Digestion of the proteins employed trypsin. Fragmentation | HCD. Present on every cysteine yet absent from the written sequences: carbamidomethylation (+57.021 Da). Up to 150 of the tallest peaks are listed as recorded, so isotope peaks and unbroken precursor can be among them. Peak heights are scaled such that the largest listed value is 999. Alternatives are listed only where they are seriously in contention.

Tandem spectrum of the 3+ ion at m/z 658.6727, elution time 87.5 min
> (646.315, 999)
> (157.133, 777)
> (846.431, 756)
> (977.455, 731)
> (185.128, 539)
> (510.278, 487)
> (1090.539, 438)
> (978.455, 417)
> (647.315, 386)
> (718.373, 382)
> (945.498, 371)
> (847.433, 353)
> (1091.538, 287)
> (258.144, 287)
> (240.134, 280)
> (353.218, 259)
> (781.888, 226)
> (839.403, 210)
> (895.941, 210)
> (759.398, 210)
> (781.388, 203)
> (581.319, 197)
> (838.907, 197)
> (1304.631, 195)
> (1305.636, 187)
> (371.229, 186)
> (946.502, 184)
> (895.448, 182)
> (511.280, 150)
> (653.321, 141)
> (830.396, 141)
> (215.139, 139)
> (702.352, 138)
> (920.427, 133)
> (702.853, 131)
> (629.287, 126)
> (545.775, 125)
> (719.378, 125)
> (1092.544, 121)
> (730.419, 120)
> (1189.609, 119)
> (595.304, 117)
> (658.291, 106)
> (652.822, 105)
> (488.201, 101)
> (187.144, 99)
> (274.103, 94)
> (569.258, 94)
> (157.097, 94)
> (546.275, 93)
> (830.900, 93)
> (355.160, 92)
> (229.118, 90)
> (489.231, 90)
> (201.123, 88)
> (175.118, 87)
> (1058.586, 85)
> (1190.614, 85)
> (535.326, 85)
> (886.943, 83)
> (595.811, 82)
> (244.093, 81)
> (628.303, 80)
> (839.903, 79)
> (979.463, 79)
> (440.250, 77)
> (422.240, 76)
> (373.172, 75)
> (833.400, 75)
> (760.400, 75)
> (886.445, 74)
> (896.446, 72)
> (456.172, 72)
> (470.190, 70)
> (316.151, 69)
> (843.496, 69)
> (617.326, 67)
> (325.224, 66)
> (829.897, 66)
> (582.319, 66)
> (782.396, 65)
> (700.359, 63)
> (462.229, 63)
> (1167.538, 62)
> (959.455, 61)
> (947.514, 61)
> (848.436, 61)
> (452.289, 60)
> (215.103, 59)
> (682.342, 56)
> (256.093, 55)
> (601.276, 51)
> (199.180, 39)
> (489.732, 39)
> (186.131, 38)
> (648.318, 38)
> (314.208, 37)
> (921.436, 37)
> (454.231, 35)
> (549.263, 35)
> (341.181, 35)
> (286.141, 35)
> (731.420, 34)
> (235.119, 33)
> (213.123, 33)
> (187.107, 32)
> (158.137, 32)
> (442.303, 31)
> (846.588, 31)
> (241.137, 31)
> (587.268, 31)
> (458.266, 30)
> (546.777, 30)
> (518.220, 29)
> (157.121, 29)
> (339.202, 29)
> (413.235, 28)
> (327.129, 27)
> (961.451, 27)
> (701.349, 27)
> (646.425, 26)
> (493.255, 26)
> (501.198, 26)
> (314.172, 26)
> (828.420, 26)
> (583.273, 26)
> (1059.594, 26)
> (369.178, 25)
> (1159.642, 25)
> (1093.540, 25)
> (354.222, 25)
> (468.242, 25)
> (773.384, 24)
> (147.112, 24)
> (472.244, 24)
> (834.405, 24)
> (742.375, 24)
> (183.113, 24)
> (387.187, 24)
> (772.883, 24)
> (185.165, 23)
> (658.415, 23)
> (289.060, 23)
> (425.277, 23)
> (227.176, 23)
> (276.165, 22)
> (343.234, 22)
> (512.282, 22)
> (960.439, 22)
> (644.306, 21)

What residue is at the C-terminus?
R, that is, arginine.

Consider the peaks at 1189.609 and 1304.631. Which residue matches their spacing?
The residue mass of aspartate (D) is 115.027, which matches the gap of 115.022.

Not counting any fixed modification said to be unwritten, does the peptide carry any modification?
Modifications to report: none.

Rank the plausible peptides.
- ALLDGTVDVIGSDHAPHTR 99%

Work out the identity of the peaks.
157.133 -> a2, 977.455 -> y9, 185.128 -> b2, 510.278 -> y4, 1090.539 -> y10, 978.455 -> y9 iso1, 718.373 -> y6, 1091.538 -> y10 iso1, 258.144 -> int. GTV, 240.134 -> int. GTV-H2O, 781.888 -> b16++ iso1, 839.403 -> y16++ iso1, 781.388 -> b16++, 581.319 -> y5, 838.907 -> y16++, 1304.631 -> y12, 1305.636 -> y12 iso1, 895.448 -> y17++, 511.280 -> y4 iso1, 653.321 -> y12++ iso1, 830.396 -> y16-NH3++, 702.352 -> y13++, 920.427 -> y8, 702.853 -> y13++ iso1, 545.775 -> y10++, 719.378 -> y6 iso1, 1092.544 -> y10 iso2, 1189.609 -> y11, 595.304 -> y11++, 652.822 -> y12++, 274.103 -> int. DGT, 546.275 -> y10++ iso1, 830.900 -> y16-NH3++ iso1, 229.118 -> int. LD, 489.231 -> y9++, 201.123 -> int. TV, 175.118 -> y1, 1190.614 -> y11 iso1, 886.943 -> y17-H2O++ iso1, 595.811 -> y11++ iso1, 839.903 -> y16++ iso2, 979.463 -> y9 iso2, 373.172 -> int. DGTV, 833.400 -> y7, 886.445 -> y17-H2O++, 316.151 -> int. TVD, 829.897 -> y16-H2O++, 582.319 -> y5 iso1, 782.396 -> b16++ iso2, 700.359 -> y6-H2O, 959.455 -> y9-H2O, 215.103 -> int. VD, 256.093 -> int. DGT-H2O, 199.180 -> int. LL-CO, 489.732 -> y9++ iso1, 186.131 -> b2 iso1, 921.436 -> y8 iso1, 286.141 -> int. LDG, 235.119 -> int. PH, 187.107 -> int. VD-CO, 158.137 -> a2 iso1, 241.137 -> int. GTV-H2O iso1, 546.777 -> y10++ iso2, 413.235 -> b4, 701.349 -> y6-NH3, 493.255 -> y4-NH3, 314.172 -> int. VDV, 1093.540 -> y10 iso3, 773.384 -> y15-NH3++ iso1, 834.405 -> y7 iso1, 183.113 -> int. TV-H2O, 387.187 -> int. LDGT, 772.883 -> y15-NH3++, 227.176 -> int. LL, 276.165 -> y2, 512.282 -> y4 iso2, 960.439 -> y9-NH3, 644.306 -> y12-NH3++